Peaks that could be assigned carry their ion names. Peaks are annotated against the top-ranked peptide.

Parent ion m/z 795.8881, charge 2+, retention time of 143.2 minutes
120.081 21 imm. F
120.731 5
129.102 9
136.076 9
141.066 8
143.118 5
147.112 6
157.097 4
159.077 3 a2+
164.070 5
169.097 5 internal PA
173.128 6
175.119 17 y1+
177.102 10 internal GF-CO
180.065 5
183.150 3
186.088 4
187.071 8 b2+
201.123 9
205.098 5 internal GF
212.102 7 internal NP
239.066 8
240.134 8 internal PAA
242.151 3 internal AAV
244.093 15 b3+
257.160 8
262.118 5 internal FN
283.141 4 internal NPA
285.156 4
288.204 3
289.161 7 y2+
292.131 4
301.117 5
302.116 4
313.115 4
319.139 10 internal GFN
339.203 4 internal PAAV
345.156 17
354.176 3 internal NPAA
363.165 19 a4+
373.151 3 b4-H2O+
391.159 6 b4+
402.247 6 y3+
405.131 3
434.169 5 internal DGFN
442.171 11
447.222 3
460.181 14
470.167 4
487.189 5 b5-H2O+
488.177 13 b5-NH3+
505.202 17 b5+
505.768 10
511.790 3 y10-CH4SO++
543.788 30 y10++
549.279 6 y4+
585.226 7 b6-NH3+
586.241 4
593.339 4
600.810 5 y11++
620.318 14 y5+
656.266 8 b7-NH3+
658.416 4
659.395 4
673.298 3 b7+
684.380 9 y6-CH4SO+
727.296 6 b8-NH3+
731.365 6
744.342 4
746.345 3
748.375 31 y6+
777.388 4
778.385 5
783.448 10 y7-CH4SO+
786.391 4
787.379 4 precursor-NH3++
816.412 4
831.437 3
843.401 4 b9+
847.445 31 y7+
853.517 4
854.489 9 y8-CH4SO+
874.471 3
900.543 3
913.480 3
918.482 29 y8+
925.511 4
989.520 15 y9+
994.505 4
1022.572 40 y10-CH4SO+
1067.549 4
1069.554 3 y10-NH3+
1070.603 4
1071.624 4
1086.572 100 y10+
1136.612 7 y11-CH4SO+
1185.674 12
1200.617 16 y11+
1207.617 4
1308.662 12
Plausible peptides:
1. ADGFNPAAVQAM[Oxidation]INR	0.99
Formula: C67H107N21O22S
Error: -0.2 ppm
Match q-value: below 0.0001
Neutral mass: 1589.762 Da
Residues the ladder does not order: A1-D2

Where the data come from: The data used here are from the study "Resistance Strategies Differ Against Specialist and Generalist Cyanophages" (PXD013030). Sample conditions: organism: Synechococcus; treatment: uninfected. Peptides were produced with trypsin as the protease. Tandem mass spectra were obtained on Q Exactive by means of HCD fragmentation.